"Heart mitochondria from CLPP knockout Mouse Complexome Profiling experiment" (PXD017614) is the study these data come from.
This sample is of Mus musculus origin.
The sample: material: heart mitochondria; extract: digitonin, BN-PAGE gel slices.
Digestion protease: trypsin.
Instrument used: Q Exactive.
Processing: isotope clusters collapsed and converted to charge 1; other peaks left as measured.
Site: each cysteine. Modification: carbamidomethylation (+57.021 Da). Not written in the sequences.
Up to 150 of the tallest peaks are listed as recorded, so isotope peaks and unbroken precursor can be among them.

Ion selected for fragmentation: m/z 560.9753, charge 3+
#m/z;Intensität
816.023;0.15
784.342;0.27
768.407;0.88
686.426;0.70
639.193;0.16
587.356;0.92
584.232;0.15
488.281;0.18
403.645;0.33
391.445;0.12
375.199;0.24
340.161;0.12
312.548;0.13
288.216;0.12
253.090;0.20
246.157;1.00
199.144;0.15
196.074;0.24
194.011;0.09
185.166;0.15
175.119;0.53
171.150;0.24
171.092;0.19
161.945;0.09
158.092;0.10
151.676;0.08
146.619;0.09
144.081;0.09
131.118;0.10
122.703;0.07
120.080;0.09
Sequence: LLHDCGLSVVVLEAR
Estimated confidence: 0.90
Mods: only the fixed ones | Chemical formula: C73H125N21O22S | Bond coverage: 6 of 14 | Observed mass: 1679.904 Da
Marked peaks: 158.092 y(1)-NH3 | 171.150 VV-CO internal | 175.119 y(1) | 199.144 VV internal | 246.157 y(2) | 375.199 y(3) | 488.281 y(4) | 587.356 y(5) | 686.426 y(6)